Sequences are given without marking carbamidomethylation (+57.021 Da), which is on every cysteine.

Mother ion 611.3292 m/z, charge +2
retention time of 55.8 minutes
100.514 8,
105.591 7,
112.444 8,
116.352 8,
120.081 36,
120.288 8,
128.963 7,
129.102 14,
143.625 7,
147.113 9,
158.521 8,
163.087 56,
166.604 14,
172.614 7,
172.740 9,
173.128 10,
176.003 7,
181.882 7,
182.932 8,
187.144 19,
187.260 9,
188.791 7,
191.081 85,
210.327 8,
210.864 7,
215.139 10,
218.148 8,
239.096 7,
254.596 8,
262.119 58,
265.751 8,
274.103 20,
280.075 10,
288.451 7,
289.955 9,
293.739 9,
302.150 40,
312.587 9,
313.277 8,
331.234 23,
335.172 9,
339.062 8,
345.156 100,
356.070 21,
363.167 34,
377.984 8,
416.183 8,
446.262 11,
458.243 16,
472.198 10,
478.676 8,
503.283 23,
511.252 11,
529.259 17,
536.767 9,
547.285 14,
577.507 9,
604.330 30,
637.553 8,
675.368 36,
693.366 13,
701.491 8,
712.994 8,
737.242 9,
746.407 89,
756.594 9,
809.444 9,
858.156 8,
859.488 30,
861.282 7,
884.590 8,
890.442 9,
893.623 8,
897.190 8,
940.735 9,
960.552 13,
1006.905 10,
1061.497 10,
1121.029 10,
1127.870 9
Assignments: y_1 (147.113) | y_2 (218.148) | y_3 (331.234) | y_4 (446.262) | y_5 (503.283) | y_6 (604.330) | y_7 (675.368) | y_8 (746.407) | y_9 (859.488) | b_1 (191.081) | b_2 (262.119) | b_3 (363.167) | b_5 (547.285) | y_1-H2O (129.102) | b_3-H2O (345.156) | b_4-H2O (458.243) | a_1 (163.087) | a_3 (335.172) | int TI-CO (187.144) | int TI (215.139) | int TGD (274.103) | imm. F (120.081)
Candidate sequences:
1. [+43.0058]-FATIAATGDLAK: 99%
Mods: carbamylation on the N-terminus
Theoretical neutral mass: 1220.6401 Da
Backbone bonds with an ion: 11 of 11
Protein match: Myosin-3 (MYH3, P11055)
Location: 196-207
Taxon: Homo sapiens
Precursor neutral mass: 1220.644 Da

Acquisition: The sample analysed here came from Homo sapiens. Recorded for this sample: clinical group: histologically normal; time: adult; material: esophagus; extract: basic reversed-phase peptide fractionation; method: basic reversed-phase fractionation, LTQ Orbitrap Velos; fraction: 19. The technique used to fragment the peptides was HCD.